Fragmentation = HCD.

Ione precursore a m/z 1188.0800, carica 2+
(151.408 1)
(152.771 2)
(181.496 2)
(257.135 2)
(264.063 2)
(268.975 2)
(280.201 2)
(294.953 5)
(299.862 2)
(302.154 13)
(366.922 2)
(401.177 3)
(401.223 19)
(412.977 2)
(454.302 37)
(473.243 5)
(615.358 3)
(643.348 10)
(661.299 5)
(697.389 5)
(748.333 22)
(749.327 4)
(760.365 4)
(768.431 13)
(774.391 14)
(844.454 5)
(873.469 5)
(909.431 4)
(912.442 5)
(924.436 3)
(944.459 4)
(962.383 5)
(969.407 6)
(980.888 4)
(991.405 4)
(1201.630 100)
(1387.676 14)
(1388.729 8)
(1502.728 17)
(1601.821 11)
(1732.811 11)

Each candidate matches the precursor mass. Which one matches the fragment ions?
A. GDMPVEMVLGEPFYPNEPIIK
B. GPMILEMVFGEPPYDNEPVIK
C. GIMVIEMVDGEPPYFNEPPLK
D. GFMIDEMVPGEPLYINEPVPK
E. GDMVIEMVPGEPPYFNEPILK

C, sequence GIMVIEMVDGEPPYFNEPPLK. Looking at matched b and y ions, we get 0 for A, 0 for B, 12 for C, 0 for D and 0 for E.

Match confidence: probable
Peak assignments:
mz,ion
302.154,b3
401.223,b4
454.302,y4
473.243,int. MVIE
615.358,a6
643.348,b6
697.389,y6
748.333,int. PPYFNE
774.391,b7
844.454,y7
873.469,b8
1201.630,y10
1387.676,y12
1502.728,y13
1732.811,y15